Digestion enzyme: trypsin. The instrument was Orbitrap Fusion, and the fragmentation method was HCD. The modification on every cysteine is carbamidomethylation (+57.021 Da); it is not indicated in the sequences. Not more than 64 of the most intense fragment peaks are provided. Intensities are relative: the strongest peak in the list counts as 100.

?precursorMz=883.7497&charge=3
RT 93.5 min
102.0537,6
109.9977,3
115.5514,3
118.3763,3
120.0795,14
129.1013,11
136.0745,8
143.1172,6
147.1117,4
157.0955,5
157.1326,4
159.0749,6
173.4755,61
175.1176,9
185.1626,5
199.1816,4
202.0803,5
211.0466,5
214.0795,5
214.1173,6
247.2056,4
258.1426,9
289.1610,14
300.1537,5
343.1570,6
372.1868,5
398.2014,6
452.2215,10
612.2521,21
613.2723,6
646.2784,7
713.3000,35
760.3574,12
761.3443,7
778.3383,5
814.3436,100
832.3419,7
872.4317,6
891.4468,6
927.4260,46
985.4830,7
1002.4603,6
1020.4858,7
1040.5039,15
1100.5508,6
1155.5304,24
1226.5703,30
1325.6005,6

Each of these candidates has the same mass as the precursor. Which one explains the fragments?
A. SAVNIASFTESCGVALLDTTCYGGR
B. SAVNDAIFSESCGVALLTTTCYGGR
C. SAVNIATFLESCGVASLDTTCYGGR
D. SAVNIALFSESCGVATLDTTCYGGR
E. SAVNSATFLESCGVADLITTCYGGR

E; SAVNSATFLESCGVADLITTCYGGR.

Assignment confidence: confident, 99%
Labelled peaks: 102.0537 E immonium, 120.0795 F immonium, 129.1013 int GV-CO, 136.0745 Y immonium, 157.0955 int GV, 159.0749 b2, 175.1176 y1, 202.0803 int NS, 214.1173 int VN, 258.1426 b3, 289.1610 y3, 300.1537 int ADL, 343.1570 int GVAD, 372.1868 b4, 452.2215 y4, 612.2521 y5, 713.3000 y6, 760.3574 b8-H2O, 761.3443 b8-NH3, 814.3436 y7, 891.4468 b9, 927.4260 y8, 1020.4858 b10, 1040.5039 y9, 1155.5304 y10, 1226.5703 y11